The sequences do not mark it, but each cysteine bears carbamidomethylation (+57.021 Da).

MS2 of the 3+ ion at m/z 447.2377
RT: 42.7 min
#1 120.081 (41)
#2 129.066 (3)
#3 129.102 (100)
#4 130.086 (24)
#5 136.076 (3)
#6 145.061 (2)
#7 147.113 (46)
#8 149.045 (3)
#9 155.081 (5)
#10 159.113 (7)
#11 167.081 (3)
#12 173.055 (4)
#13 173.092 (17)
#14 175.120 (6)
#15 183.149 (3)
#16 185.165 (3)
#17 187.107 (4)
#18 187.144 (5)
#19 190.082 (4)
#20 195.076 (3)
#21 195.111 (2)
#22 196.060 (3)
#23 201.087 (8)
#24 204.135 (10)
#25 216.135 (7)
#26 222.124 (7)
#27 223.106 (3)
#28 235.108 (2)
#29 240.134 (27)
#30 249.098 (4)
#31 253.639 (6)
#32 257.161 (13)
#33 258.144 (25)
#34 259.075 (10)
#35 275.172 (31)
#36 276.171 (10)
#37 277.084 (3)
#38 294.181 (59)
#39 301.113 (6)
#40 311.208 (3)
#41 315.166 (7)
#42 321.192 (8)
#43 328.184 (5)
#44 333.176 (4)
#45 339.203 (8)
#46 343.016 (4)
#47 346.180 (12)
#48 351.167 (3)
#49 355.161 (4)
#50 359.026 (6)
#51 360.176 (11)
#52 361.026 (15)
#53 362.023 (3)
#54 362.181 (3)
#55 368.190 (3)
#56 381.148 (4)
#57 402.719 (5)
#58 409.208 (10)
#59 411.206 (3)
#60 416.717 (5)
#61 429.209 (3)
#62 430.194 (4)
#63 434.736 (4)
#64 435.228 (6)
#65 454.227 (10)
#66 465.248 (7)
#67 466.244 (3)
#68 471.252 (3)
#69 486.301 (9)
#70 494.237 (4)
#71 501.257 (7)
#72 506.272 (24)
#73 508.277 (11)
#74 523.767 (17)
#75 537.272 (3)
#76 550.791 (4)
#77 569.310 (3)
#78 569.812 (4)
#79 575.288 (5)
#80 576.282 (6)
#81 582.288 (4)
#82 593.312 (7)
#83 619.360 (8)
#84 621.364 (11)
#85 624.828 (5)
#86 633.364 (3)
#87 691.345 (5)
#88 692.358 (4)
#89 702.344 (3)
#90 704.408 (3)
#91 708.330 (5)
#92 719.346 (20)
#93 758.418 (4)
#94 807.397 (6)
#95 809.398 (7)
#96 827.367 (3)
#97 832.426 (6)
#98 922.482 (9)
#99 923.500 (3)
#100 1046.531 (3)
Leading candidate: (pyro)-QKVDQHLVDFK (0.99)
Mods: cyclisation to pyroglutamate on the N-terminus | Formula: C61H94N16O18 | Calculated monoisotopic mass: 1338.6932 Da | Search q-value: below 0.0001 | Taxon: Dicentrarchus labrax
Peak assignments: y1 = 147.113, y2 = 294.181, y3 = 409.208, y4 = 508.277, y5 = 621.364, y6 = 758.418, y8 2+ = 501.257, y9 2+ = 550.791, b2 = 240.134, b3 = 339.203, b4 = 454.227, b5 = 582.288, b6 = 719.346, b6 2+ = 360.176, b7 = 832.426, b7 2+ = 416.717, b9 = 1046.531, b9 2+ = 523.767, y1-H2O = 129.102, y1-NH3 = 130.086, y2-H2O = 276.171, y7-H2O 2+ = 434.736, y7-NH3 2+ = 435.228, b2-H2O = 222.124, b2-NH3 = 223.106, b3-H2O = 321.192, a3 = 311.208, internal-LVD = 328.184, internal-DQH = 381.148, internal-HLVD = 465.248, internal-DQHL = 494.237, immonium F = 120.081

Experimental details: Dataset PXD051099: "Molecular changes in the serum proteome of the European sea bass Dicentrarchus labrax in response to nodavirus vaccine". The material is from Dicentrarchus labrax. The study characterises the serum proteome of European sea bass by shotgun proteomics and compares serum from fish vaccinated against red-spotted grouper nervous necrosis nodavirus (RGNNV) with serum from unvaccinated fish. Sample details: material: blood serum. Proteins were proteolysed with trypsin. Measurements were performed with Orbitrap Exploris 480 as the instrument.